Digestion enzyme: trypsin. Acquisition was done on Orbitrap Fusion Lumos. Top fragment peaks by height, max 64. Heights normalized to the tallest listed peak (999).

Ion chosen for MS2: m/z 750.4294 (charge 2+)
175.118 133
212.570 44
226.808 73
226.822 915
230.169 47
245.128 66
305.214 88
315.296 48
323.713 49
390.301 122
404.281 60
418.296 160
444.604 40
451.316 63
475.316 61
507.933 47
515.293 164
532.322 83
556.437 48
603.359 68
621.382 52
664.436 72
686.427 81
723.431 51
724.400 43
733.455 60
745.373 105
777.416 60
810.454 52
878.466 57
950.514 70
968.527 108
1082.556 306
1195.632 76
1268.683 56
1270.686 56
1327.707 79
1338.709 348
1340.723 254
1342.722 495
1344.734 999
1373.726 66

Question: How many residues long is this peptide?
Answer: Residue count: 11.

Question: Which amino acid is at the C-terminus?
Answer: R = arginine.

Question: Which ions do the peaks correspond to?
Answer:
y10	1082.56
y4-17	515.29
b1	418.30
y1	175.12
a1	390.30
b7	968.53
intact tag	305.21
y4	532.32
b7-18	950.51
y5	603.36
b2	475.32
y7	777.42
y8	878.47
b5	810.45
b4	723.43

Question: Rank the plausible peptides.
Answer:
* [TMTpro]-IGFTSSAPFIR (0.99)

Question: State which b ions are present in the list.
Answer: b1, b2, b4, b5 and b7.

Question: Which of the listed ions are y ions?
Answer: y1, y4, y5, y7, y8 and y10.

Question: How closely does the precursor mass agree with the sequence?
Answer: The m/z calculates to 750.4307, so the error is -1.7 ppm.

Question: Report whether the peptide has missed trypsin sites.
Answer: It has none.